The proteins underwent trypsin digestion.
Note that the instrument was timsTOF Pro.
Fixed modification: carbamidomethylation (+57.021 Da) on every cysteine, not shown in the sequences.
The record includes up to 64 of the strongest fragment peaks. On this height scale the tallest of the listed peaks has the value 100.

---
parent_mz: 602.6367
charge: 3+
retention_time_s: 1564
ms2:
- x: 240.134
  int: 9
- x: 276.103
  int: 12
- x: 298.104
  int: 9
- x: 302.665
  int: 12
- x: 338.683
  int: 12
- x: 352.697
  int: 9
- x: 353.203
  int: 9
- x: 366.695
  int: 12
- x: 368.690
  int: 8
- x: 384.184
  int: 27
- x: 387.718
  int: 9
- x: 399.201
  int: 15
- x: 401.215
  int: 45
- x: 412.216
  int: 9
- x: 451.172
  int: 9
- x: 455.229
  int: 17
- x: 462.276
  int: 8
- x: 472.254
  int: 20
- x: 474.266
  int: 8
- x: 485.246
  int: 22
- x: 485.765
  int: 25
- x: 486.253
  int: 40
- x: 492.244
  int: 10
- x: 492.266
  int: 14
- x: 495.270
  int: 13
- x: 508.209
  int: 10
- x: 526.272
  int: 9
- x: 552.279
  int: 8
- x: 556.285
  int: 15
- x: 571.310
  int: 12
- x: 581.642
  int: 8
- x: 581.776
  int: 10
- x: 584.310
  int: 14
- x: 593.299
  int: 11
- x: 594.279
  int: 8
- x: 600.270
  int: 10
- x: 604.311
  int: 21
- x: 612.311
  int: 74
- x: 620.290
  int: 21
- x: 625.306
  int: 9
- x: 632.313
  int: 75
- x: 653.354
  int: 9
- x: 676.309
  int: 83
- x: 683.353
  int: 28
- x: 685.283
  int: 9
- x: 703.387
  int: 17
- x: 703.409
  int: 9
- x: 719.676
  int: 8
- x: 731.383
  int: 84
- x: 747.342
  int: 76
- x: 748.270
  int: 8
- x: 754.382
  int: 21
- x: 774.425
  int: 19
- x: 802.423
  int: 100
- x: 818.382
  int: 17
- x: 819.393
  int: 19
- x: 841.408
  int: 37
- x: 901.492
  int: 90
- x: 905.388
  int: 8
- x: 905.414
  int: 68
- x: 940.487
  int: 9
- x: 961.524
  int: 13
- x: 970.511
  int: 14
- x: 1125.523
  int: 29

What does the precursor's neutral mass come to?
Applying (m/z − 1.00728) × 3 yields 1804.888 Da.

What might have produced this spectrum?
* ARQEFVAVSAAGM[Oxidation]APER - very high

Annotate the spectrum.
276.103 is internal-AGM[Oxidation], 384.184 is y3-NH3, 401.215 is y3, 455.229 is y4-NH3, 472.254 is y4, 485.246 is b4, 485.765 is b9-H2O^2, 486.253 is b9-NH3^2, 612.311 is y6-CH4SO, 632.313 is b5, 676.309 is y6, 703.387 is a6, 731.383 is b6, 747.342 is y7, 754.382 is y8-CH4SO, 774.425 is a7, 802.423 is b7, 818.382 is y8, 901.492 is b8, 905.414 is y9, 940.487 is y10-CH4SO, 970.511 is b9-H2O

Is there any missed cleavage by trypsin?
It contains 1, located after R2.

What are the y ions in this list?
y3, y4, y6, y7, y8 and y9.

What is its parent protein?
Nitrogen assimilation regulatory protein ntrX (ntrX, A0A0H3C963), residues 190 to 206.